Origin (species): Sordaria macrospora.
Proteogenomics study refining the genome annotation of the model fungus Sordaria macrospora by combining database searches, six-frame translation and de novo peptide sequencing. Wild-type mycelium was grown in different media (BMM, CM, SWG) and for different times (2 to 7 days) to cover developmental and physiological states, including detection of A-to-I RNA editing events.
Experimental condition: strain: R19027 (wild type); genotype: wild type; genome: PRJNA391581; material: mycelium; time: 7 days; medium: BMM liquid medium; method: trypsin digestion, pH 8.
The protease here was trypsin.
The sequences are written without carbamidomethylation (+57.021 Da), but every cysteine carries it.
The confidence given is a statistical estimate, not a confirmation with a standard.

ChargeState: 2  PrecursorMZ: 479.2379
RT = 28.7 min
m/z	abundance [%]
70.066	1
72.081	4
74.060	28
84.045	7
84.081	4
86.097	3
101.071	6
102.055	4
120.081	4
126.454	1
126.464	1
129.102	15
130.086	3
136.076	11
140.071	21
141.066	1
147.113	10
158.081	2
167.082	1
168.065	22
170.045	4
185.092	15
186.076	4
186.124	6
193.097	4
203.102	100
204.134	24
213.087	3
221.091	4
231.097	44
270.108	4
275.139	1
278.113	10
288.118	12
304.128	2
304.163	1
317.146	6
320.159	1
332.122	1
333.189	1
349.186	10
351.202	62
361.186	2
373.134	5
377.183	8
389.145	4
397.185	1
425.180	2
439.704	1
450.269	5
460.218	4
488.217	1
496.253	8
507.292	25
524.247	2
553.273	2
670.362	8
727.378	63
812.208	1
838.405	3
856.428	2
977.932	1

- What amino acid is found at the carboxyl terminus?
  K, that is, lysine.

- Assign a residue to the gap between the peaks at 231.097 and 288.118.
  Taking the difference yields 57.021, in agreement with glycine (G), residue mass 57.021.

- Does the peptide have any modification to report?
  No, nothing to report.

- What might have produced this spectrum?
  TEGYGVFGK
Probability correct: 0.99
Alternative assignments: none

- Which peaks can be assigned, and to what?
  y1	147.113
y2	204.134
y3	351.202
y4	450.269
y5	507.292
y6	670.362
y7	727.378
b2	231.097
b3	288.118
y1-18	129.102
y1-17	130.086
y2-18	186.124
y8-18	838.405
b2-18	213.087
b3-18	270.108
a1	74.060
a2	203.102
GY-28 internal	193.097
GY internal	221.091
GYG internal	278.113
GVF internal	304.163
YGV internal	320.159
GVFG internal	361.186
GYGV internal	377.183
immonium V	72.081
immonium E-18	84.045
immonium K-17	84.081
immonium E	102.055
immonium F	120.081
immonium Y	136.076

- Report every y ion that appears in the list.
  y1, y2, y3, y4, y5, y6 and y7.

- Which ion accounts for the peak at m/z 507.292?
  You are looking at y5 at m/z 507.292, which corresponds to the last 5 residues (GVFGK), charge 1+.

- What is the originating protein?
  Nudix hydrolase domain-containing protein (SMACR_08825, A0A8S8ZEF6), residues 276 to 284.